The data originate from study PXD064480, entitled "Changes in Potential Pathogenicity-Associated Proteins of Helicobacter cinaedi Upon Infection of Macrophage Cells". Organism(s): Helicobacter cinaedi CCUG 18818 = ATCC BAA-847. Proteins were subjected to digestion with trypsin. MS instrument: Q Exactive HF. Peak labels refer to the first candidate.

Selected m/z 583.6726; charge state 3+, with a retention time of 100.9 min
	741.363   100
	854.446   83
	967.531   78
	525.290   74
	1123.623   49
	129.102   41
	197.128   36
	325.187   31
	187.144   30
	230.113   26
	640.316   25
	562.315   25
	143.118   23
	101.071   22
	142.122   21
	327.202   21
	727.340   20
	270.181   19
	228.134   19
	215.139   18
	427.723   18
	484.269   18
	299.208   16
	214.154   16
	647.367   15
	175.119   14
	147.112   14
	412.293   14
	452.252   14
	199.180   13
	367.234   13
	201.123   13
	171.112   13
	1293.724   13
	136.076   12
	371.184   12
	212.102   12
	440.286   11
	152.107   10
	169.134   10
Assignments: 175.119: y1 +R, 525.290: y4 +HNV, 640.316: y5 +D, 741.363: y6 +T, 371.184: y6^2, 854.446: y7 +I, 427.723: y7^2, 967.531: y8 +L, 484.269: y8^2, 1123.623: y10 +GV, 562.315: y10^2, 1293.724: y12 +GI, 647.367: y12^2, 215.139: b2 +LT, 197.128: b2-18, 325.187: b3-18, 187.144: a2, 143.118: int(LG-28), 171.112: int(LG), 212.102: int(TQ-18), 228.134: int(GIG), 230.113: int(TQ), 270.181: int(IGV), 327.202: int(GIGV), 101.071: imm Q
Candidate sequences:
- LTQLGIGVLITDHNVR (prob. 0.99)
Modified residues: none
Molecular formula: C77H133N23O23
Mass error: +0.9 ppm
Backbone bonds with an ion: 9 of 15
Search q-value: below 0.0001
From protein: ABC-transporter ATP-binding protein (yhbG, A0AAI8MKP1)
Precursor neutral mass: 1747.996 Da
Residues the ladder does not order: L1-T2, Q3-L4, G5-I6, G7-V8, H13-V15